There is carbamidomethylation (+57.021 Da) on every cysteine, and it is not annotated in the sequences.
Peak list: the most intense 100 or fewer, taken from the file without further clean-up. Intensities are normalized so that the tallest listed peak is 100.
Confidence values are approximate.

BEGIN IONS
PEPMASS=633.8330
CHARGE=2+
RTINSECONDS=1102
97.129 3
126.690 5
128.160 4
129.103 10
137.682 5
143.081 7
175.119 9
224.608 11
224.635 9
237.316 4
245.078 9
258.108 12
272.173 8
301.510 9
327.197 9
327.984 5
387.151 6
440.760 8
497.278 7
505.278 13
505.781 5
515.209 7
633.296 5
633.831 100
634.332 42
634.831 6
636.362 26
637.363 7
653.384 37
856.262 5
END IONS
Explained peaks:
175.119 y(1)
272.173 y(2)
653.384 y(6)
327.197 y(6) 2+
440.760 y(8) 2+
505.278 y(9) 2+
143.081 b(2)
258.108 b(3)
387.151 b(4)
515.209 b(5)
636.362 y(6)-NH3
633.831 prec 2+
245.078 internal DE
505.781 y(9) 2+ isotope
634.332 prec 2+ isotope
634.831 prec 2+ 2nd isotope
637.363 y(6)-NH3 isotope
First choice: AADEQVPAGRPR
How sure: 0.99
Not ruled out: none
Molecular formula: C52H87N19O18
Monoisotopic mass: 1265.6476 Da
Explained intensity: 79%
Bond coverage: 7 of 11
Measured neutral mass: 1265.651 Da

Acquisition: Taxonomy: Streptomyces peucetius subsp. caesius. Protease used: trypsin. Measured on Q Exactive HF (HCD).